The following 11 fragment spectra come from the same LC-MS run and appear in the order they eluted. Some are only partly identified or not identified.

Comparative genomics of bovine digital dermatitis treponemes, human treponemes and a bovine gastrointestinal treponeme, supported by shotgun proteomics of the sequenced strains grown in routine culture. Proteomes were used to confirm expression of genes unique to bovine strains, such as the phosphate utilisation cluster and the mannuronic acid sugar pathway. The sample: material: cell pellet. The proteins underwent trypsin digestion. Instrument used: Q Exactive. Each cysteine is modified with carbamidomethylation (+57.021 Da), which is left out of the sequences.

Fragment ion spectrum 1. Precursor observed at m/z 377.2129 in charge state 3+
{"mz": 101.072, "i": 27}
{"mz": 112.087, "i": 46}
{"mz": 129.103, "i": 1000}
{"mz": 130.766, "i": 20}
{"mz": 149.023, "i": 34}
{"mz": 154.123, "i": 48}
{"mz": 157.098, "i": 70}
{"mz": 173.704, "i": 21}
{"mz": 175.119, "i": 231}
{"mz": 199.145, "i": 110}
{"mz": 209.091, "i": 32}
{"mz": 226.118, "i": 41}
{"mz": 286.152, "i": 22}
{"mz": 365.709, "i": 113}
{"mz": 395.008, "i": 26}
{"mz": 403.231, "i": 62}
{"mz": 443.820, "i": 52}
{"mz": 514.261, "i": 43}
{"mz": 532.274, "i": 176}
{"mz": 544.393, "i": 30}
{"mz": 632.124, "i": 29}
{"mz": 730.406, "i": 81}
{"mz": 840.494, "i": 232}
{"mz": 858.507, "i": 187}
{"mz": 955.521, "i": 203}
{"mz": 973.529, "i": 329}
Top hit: KAAELAELER 0.35
Peak labels: 175.119 y1; 955.521 b9; 365.709 y6^2; 730.406 y6; 112.087 immonium R-NH3; 286.152 y2-H2O

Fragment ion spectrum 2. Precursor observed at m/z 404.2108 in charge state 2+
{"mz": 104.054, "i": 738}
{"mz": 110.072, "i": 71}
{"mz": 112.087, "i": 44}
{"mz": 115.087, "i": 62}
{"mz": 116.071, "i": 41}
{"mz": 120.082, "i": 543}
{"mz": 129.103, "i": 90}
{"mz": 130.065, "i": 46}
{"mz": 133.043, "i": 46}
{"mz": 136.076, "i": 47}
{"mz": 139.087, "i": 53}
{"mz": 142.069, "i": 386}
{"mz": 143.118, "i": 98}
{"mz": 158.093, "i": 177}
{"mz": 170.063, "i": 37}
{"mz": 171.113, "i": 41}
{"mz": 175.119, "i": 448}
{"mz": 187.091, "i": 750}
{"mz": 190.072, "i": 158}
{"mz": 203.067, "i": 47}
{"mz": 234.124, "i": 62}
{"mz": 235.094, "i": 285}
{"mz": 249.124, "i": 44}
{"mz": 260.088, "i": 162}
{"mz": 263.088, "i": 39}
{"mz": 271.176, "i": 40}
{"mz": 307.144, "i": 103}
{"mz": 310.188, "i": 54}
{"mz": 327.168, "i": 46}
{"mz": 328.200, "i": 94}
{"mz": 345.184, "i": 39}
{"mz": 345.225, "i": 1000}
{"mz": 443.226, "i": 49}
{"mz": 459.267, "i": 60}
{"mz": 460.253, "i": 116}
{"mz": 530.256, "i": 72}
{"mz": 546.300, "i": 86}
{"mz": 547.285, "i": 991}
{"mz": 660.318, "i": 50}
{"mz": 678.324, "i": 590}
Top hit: NFSGLNR 0.65
Peak labels: 120.082 immonium F; 175.119 y1; 158.093 y1-NH3; 546.300 y5; 234.124 a2; 459.267 y4; 112.087 immonium R-NH3
Likely interfering peptide: MMSDGLR (2+), giving 263.088 b2; 345.225 y3; 460.253 y4; 547.285 y5; 678.324 y6

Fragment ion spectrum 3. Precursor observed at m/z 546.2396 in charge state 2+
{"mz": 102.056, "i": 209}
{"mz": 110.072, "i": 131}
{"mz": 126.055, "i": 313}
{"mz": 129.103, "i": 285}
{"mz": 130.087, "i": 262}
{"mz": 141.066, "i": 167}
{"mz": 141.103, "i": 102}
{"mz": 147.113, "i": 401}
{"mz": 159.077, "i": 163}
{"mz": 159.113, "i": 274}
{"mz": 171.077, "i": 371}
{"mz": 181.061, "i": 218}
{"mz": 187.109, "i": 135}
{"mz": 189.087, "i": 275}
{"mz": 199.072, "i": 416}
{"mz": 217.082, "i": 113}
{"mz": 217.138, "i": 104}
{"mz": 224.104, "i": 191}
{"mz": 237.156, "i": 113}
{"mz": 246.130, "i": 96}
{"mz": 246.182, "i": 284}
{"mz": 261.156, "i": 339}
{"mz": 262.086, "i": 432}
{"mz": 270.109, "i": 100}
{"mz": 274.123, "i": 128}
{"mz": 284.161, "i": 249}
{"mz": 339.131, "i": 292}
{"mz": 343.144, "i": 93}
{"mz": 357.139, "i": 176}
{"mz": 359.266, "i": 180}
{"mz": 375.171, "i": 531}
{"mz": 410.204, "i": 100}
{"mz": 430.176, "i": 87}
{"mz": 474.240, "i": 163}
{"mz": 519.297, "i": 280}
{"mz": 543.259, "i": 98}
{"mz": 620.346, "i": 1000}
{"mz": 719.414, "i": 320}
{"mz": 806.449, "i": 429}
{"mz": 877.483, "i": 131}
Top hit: unknown

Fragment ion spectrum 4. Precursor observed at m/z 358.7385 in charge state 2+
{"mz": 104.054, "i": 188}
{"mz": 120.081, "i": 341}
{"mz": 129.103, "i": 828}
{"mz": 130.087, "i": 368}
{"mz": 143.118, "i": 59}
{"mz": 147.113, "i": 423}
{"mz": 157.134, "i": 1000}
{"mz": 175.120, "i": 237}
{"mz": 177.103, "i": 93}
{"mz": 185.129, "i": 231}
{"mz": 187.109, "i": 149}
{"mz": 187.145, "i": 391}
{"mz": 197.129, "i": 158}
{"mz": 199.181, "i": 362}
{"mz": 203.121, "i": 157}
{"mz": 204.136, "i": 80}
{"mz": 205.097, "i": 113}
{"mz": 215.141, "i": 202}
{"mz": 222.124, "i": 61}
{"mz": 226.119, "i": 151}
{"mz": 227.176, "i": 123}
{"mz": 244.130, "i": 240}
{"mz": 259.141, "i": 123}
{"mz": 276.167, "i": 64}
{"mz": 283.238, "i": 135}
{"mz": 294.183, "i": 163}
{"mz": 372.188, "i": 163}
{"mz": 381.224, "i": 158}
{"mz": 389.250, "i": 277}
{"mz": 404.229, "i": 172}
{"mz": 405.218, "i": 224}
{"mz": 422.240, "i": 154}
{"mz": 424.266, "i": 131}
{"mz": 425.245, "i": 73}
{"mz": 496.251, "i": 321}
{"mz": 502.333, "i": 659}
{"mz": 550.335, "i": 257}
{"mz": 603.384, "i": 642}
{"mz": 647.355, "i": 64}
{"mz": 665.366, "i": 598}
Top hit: not identified

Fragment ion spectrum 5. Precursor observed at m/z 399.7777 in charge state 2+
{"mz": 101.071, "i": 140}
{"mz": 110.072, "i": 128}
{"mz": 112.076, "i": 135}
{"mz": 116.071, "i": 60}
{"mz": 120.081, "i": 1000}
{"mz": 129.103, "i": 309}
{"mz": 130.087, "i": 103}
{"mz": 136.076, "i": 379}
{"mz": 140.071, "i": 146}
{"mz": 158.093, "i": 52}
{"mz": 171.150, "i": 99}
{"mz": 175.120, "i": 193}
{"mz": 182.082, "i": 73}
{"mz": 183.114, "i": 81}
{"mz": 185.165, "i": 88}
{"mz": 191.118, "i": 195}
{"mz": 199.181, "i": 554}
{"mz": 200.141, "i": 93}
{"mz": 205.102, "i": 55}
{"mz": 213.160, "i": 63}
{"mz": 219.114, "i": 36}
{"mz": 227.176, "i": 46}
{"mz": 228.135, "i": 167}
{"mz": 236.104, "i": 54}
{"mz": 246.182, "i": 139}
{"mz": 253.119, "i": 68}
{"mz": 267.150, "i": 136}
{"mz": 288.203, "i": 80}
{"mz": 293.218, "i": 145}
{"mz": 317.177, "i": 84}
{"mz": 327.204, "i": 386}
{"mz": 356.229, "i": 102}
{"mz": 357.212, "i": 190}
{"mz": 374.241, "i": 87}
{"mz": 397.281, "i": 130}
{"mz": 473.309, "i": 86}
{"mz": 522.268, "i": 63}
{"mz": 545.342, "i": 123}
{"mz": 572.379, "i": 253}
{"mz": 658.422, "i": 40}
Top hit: LIVVQVK 0.80
Peak labels: 199.181 a2; 327.204 internal VVQ; 129.103 y1-H2O; 572.379 y5; 357.212 y3-NH3; 101.071 immonium Q; 246.182 y2; 130.087 y1-NH3; 356.229 y3-H2O; 374.241 y3; 473.309 y4; 227.176 b2

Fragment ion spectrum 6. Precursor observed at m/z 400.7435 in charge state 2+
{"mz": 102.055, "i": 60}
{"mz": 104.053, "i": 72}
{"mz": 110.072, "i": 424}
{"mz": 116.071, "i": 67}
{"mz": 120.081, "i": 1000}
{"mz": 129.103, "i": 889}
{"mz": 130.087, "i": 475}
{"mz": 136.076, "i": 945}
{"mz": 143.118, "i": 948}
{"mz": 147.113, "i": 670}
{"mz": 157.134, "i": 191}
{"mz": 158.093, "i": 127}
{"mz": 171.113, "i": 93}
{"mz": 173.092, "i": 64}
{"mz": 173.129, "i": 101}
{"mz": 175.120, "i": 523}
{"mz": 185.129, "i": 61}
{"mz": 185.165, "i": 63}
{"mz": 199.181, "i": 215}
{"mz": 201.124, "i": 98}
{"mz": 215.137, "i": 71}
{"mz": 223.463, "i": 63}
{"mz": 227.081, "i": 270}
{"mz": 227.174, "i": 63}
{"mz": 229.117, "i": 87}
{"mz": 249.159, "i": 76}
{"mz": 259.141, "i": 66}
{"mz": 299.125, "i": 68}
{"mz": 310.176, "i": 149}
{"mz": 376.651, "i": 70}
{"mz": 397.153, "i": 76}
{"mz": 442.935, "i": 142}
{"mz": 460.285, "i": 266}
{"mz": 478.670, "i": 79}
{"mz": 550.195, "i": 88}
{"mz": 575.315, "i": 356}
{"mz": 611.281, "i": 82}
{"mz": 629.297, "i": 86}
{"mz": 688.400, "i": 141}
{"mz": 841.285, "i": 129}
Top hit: not identified

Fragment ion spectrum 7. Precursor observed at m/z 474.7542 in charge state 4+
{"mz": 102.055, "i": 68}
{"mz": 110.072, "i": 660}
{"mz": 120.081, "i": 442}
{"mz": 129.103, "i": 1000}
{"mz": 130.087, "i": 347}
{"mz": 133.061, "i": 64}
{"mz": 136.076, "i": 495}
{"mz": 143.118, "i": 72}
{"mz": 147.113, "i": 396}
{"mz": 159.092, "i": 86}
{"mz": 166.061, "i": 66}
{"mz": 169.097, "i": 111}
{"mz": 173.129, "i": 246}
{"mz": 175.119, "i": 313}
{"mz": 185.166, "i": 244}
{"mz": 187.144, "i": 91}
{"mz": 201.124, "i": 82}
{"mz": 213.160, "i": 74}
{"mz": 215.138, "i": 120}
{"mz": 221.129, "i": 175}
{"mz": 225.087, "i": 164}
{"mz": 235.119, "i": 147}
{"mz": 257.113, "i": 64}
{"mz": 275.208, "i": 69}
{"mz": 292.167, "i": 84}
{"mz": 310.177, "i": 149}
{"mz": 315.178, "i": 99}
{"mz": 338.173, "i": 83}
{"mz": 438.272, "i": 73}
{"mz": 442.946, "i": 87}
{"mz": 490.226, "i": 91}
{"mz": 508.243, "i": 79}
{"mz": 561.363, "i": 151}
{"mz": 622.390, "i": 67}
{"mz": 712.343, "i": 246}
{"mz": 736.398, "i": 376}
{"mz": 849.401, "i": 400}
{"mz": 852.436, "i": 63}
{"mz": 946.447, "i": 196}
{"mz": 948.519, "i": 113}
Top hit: KLHNSGITVPHEFNFR 0.90
Peak labels: 110.072 immonium H; 120.081 immonium F; 849.401 y6; 175.119 y1; 712.343 y5; 946.447 y7; 102.055 immonium E; 852.436 b15-H2O^2

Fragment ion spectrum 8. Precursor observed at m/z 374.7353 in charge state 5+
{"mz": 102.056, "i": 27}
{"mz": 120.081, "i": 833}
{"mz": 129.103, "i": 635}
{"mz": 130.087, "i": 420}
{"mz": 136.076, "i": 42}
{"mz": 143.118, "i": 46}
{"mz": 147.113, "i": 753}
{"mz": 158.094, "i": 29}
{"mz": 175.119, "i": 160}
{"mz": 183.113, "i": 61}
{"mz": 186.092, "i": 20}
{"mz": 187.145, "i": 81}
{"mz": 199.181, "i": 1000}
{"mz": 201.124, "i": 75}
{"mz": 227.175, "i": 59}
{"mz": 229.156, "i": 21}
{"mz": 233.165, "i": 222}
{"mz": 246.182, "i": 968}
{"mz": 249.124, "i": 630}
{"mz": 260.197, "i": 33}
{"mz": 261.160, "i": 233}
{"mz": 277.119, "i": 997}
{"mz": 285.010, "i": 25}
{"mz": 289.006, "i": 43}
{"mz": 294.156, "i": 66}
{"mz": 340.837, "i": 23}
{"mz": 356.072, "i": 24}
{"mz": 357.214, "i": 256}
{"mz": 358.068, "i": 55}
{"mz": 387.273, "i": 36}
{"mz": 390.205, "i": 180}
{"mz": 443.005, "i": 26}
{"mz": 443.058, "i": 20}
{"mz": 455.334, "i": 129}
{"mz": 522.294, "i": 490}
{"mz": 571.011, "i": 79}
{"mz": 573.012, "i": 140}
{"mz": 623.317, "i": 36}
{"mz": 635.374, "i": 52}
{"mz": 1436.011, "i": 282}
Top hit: unassigned

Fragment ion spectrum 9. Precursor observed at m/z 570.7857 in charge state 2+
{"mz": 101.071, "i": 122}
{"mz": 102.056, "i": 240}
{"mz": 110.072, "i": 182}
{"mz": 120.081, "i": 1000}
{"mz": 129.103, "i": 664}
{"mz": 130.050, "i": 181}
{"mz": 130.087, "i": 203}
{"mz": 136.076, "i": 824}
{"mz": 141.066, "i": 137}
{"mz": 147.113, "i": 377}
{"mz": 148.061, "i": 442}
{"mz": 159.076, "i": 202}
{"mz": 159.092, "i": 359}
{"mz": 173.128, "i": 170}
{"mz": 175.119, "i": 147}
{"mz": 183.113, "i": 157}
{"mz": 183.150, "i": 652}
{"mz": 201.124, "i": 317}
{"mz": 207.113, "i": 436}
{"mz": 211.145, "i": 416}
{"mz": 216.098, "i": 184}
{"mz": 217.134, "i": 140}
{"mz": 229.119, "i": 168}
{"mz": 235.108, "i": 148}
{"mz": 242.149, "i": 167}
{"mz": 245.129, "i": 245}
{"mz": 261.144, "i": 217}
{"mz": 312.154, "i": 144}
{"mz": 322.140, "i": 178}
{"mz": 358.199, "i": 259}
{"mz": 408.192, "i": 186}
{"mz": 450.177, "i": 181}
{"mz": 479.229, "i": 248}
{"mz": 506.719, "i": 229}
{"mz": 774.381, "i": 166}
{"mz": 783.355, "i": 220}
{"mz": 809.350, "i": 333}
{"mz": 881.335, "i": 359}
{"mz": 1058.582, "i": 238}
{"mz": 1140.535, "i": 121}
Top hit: DKTGYFAPLE 0.45
Peak labels: 120.081 immonium F; 136.076 immonium Y; 148.061 y1; 358.199 y3; 479.229 internal YFAP; 102.056 immonium E; 783.355 b7; 261.144 y2; 130.050 y1-H2O; 322.140 internal TGY

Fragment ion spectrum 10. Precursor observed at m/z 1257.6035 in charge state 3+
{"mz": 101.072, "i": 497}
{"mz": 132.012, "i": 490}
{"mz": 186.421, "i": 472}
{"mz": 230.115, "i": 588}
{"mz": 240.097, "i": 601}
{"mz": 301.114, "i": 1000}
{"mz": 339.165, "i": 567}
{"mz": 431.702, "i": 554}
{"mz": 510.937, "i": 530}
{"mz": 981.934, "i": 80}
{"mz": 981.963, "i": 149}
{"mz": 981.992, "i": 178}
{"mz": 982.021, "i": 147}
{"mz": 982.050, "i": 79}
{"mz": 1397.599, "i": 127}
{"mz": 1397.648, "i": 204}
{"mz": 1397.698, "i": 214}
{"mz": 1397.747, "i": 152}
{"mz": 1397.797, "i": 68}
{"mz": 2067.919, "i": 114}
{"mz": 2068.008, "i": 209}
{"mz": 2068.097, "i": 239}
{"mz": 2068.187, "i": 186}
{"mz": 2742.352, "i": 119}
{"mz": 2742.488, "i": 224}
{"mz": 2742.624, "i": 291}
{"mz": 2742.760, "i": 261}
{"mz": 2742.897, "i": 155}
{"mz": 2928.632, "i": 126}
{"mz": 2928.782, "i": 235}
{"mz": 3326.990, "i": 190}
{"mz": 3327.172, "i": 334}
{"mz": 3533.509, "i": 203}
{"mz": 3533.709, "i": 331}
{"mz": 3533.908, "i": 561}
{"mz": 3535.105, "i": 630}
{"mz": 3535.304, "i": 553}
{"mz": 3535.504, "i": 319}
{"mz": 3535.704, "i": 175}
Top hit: not identified

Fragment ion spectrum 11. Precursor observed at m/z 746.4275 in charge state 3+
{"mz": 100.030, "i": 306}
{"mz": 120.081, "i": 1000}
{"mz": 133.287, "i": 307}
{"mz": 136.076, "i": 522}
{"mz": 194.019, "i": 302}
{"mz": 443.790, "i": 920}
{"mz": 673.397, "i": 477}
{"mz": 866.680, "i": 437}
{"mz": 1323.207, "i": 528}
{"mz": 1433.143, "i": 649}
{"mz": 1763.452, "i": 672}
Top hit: unknown